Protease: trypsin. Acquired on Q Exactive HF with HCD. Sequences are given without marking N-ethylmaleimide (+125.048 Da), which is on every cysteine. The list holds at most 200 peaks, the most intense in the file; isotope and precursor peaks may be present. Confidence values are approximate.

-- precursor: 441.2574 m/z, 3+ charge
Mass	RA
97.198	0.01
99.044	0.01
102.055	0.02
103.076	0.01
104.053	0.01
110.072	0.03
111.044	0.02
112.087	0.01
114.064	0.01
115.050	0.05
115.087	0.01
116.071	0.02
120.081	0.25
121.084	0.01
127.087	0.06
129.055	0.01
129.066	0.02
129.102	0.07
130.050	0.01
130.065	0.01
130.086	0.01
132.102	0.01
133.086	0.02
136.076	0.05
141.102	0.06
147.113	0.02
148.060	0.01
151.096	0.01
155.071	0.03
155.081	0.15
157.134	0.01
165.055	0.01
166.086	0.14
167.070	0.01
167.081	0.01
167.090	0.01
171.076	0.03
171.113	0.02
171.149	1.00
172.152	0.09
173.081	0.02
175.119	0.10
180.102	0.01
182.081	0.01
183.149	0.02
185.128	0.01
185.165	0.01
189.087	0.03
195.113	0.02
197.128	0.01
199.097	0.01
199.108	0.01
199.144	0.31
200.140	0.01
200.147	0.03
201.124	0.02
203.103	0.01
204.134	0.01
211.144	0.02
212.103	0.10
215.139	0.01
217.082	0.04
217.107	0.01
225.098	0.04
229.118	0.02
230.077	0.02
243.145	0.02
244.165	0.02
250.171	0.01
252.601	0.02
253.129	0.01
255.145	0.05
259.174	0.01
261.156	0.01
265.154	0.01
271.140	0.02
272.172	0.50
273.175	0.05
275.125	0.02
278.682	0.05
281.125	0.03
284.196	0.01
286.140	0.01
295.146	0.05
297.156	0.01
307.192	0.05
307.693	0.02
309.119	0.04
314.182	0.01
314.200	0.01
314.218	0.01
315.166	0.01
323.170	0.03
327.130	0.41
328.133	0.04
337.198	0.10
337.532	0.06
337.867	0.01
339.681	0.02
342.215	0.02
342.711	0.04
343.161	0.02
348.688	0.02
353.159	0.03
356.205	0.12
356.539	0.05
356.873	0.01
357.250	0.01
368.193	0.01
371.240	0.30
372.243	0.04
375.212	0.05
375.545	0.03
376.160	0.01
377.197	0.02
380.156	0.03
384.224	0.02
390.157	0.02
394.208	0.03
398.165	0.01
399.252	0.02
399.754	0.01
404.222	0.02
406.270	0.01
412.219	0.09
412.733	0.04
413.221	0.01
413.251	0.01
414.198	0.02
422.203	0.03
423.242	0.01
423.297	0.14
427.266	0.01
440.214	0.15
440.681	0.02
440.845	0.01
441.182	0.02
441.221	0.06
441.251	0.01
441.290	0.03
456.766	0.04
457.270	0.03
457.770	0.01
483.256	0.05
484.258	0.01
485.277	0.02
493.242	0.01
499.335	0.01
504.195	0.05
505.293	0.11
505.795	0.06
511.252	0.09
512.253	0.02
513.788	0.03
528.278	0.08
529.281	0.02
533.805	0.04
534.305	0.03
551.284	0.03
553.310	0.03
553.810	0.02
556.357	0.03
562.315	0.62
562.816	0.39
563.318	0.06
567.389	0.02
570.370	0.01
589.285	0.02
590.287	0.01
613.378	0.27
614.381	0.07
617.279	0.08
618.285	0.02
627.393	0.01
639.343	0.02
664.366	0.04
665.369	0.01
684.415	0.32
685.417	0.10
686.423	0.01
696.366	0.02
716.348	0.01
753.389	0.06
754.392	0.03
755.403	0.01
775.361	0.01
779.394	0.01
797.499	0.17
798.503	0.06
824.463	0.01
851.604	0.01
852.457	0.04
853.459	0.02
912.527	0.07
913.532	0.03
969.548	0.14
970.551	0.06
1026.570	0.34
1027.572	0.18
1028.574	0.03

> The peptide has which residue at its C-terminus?
That is arginine (R).

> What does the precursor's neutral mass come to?
A neutral mass of 1320.750 Da follows from (m/z − 1.00728) × 3.

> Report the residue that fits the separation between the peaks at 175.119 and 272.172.
The gap is 97.053, which matches proline (P), residue mass 97.053.

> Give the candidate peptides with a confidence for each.
VVPGGDLAK(+114.04)VPR
Certainty: 99%

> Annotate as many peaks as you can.
175.119 is y1; 272.172 is y2; 371.240 is y3; 613.378 is y4; 307.192 is y4++; 684.415 is y5; 342.711 is y5++; 797.499 is y6; 399.252 is y6++; 912.527 is y7; 456.766 is y7++; 969.548 is y8; 485.277 is y8++; 1026.570 is y9; 513.788 is y9++; 562.315 is y10++; 375.212 is y10+++; 199.144 is b2; 255.145 is y2-NH3; 553.310 is y10-H2O++; 171.149 is a2; 115.050 is internal GG; 127.087 is internal PG-CO; 155.081 is internal PG; 157.134 is internal LA-CO; 185.128 is internal LA; 197.128 is internal VP; 201.124 is internal DL-CO; 212.103 is internal PGG; 229.118 is internal DL; 230.077 is internal GGD; 286.140 is internal GDL; 314.182 is internal AK(+114.04); 314.218 is internal K(+114.04)V-CO; 327.130 is internal PGGD; 342.215 is internal K(+114.04)V; 343.161 is internal GGDL; 413.251 is internal AK(+114.04)V; 427.266 is internal LAK(+114.04); 440.214 is internal PGGDL; 511.252 is internal PGGDLA; 112.087 is immonium R-NH3; 172.152 is a2 13C; 200.147 is b2 13C; 273.175 is y2 13C; 307.693 is y4++ 13C; 328.133 is internal PGGD 13C; 372.243 is y3 13C; 375.545 is y10+++ 13C; 399.754 is y6++ 13C; 457.270 is y7++ 13C; 457.770 is y7++ 13C2; 512.253 is internal PGGDLA 13C; 553.810 is y10-H2O++ 13C; 562.816 is y10++ 13C; 563.318 is y10++ 13C2; 614.381 is y4 13C; 685.417 is y5 13C; 686.423 is y5 13C2; 798.503 is y6 13C; 913.532 is y7 13C; 970.551 is y8 13C; 1027.572 is y9 13C; 1028.574 is y9 13C2